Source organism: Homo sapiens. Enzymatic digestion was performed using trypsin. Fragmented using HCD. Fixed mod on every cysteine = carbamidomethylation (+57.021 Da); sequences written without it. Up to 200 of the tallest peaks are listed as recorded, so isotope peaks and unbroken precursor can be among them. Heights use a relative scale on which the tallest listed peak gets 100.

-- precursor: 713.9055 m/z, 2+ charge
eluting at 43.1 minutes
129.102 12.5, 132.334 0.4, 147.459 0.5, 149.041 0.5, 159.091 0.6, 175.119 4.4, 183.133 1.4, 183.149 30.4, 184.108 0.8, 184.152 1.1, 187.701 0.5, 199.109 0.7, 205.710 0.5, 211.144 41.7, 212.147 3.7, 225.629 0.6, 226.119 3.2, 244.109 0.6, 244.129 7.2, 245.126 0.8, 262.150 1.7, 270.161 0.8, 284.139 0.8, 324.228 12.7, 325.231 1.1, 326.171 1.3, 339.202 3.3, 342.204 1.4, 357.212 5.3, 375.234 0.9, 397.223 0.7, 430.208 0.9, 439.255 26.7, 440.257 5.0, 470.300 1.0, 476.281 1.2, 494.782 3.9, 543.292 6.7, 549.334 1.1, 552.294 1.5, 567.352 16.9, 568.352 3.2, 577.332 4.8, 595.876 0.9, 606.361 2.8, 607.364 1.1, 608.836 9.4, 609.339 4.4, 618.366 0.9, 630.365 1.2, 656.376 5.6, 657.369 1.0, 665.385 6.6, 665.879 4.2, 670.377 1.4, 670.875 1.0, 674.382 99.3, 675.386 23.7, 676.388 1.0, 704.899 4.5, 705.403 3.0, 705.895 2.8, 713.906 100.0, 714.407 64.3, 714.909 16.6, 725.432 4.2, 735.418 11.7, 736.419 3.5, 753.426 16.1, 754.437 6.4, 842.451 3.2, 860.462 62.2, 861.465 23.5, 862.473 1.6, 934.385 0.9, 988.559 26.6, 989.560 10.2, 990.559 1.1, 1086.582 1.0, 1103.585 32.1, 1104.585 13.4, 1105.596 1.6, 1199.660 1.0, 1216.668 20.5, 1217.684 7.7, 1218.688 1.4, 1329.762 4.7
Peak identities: 175.119 (y1 +R); 262.150 (y2 +S); 375.234 (y3 +L); 476.281 (y4 +T); 577.332 (y5 +T); 674.382 (y6 +P); 860.462 (y7 +W); 988.559 (y8 +K); 494.782 (y8 2+); 1103.585 (y9 +D); 552.294 (y9 2+); 1216.668 (y10 +L); 608.836 (y10 2+); 1329.762 (y11 +L); 665.385 (y11 2+); 211.144 (b2 +PL); 324.228 (b3 +L); 439.255 (b4 +D); 567.352 (b5 +K); 753.426 (b6 +W); 245.126 (y2-NH3); 656.376 (y6-H2O); 842.451 (y7-H2O); 543.292 (y9-H2O 2+); 549.334 (b5-H2O); 735.418 (b6-H2O); 183.149 (a2); 725.432 (a6); 704.899 (p-H2O 2+); 713.906 (p 2+); 199.109 (PT internal); 244.129 (DK internal); 284.139 (WP internal); 342.204 (LLD internal); 357.212 (LDK internal); 430.208 (DKW internal); 470.300 (LLDK internal); 159.091 (W immonium); 184.152 (a2 M+1); 212.147 (b2 M+1); 325.231 (b3 M+1); 440.257 (b4 M+1); 568.352 (b5 M+1); 609.339 (y10 2+ M+1); 675.386 (y6 M+1); 676.388 (y6 M+2); 705.403 (p-H2O 2+ M+1); 714.407 (p 2+ M+1); 714.909 (p 2+ M+2); 736.419 (b6-H2O M+1); 754.437 (b6 M+1); 861.465 (y7 M+1); 862.473 (y7 M+2); 989.560 (y8 M+1); 990.559 (y8 M+2); 1104.585 (y9 M+1); 1105.596 (y9 M+2)
Call: PLLDKWPTTLSR
Confidence: 99%
Calculated mass: 1425.7980 Da
Mass error: -1.1 ppm
Matched intensity: 93%
Protein match: Progranulin (GRN, P28799)
Species: Homo sapiens
Order not fixed by the main ion series: none